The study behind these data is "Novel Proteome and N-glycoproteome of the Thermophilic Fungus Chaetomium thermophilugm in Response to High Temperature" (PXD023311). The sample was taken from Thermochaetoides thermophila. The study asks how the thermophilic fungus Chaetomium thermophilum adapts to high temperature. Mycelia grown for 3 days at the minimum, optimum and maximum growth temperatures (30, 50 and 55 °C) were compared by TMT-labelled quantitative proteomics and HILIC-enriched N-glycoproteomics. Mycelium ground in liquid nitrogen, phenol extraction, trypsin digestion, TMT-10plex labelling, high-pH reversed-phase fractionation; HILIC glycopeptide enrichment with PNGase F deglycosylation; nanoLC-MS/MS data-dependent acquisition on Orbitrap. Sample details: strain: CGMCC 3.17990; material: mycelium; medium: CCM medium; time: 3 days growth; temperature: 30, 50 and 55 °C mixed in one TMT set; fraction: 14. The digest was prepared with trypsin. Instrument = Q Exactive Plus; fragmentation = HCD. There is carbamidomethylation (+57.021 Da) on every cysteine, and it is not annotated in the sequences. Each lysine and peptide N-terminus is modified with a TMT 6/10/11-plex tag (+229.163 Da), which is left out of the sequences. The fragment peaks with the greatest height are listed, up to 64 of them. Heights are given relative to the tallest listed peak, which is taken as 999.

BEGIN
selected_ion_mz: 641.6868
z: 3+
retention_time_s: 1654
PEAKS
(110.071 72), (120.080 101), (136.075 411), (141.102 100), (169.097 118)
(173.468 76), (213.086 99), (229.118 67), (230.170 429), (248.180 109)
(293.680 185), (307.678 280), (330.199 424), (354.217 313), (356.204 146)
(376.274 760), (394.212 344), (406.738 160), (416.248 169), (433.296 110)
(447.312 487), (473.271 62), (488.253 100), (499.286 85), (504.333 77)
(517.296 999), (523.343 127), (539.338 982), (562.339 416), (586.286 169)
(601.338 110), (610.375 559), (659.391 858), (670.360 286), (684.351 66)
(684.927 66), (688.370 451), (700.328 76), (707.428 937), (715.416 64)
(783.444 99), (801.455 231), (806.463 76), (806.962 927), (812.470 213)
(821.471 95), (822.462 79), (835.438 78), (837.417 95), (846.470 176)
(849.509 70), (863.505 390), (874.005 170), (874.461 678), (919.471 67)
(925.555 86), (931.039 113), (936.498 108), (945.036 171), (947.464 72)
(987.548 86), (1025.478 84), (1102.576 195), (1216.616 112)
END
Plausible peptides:
1. WTPPYIDNPAYK - 0.99
Mods: only the fixed ones; Molecular formula: C87[13C]8H137N17[15N]2O23; Monoisotopic mass: 1922.0344 Da; Bonds covered: 9 of 11; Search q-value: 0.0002; Source protein: Calnexin-like protein (CTHT_0053590, G0SBH4); Protein positions: 372-383; Order not fixed by the main ion series: P3-Y5
Fragment annotation: 376.274 y1, 539.338 y2, 610.375 y3, 707.428 y4, 354.217 y4(2+), 821.471 y5, 936.498 y6, 416.248 b1, 517.296 b2, 874.461 b5, 987.548 b6, 1102.576 b7, 1216.616 b8, 919.471 y6-NH3, 499.286 b2-H2O, 846.470 a5, 141.102 int. PA-CO, 169.097 int. PA, 229.118 int. ID, 586.286 int. PPYID, 700.328 int. PPYIDN, 136.075 immonium Y, 230.170 tag ion